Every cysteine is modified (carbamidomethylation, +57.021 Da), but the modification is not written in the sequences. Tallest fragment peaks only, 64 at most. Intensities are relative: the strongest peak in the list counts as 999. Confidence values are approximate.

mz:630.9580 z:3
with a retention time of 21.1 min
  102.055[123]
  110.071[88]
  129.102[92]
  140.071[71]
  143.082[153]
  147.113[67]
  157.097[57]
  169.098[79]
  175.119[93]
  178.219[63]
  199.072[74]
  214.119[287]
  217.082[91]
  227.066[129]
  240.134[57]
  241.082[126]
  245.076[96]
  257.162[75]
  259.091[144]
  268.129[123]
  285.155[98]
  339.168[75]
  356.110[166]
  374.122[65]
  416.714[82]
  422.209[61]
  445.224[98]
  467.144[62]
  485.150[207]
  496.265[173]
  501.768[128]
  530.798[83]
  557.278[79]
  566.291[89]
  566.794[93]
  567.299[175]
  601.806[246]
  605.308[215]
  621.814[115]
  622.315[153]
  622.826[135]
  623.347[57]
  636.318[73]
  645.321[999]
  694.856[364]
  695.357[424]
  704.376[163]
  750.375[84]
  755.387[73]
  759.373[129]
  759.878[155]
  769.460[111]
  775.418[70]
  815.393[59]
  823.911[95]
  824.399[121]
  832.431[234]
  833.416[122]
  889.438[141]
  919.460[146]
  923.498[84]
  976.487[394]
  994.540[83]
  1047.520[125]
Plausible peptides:
1. EDEEVSAELGHQAPSHR - secure
Theoretical neutral mass: 1889.8504 Da
Precursor error: +0.9 ppm
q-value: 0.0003
Precursor neutral mass: 1889.852 Da
Stretches of unproven order: E1-D2, P14-H16
Fragment ions: y1 175.119 | y4 496.265 | y5 567.299 | y6 695.357 | y7 832.431 | y7²⁺ 416.714 | y8 889.438 | y8²⁺ 445.224 | y9²⁺ 501.768 | y10²⁺ 566.291 | y11²⁺ 601.806 | y12²⁺ 645.321 | y13²⁺ 694.856 | y14²⁺ 759.373 | y15²⁺ 823.911 | b2 245.076 | b3 374.122 | y7-NH3 815.393 | y10-H2O²⁺ 557.278 | y12-H2O²⁺ 636.318 | y14-H2O²⁺ 750.375 | b2-H2O 227.066 | b3-H2O 356.110 | b4-H2O 485.150 | a1 102.055 | a2 217.082 | AP internal 169.098 | EE-H2O internal 241.082 | EE internal 259.091 | imm. H 110.071 | y10²⁺ isotope 566.794 | y14²⁺ isotope 759.878 | y15²⁺ isotope 824.399

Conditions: Conditions of this sample: run type: standard; material: synthetic tryptic peptide pool. MS/MS on Orbitrap Fusion ETD, fragmentation by HCD. Origin: chemical peptide synthesis.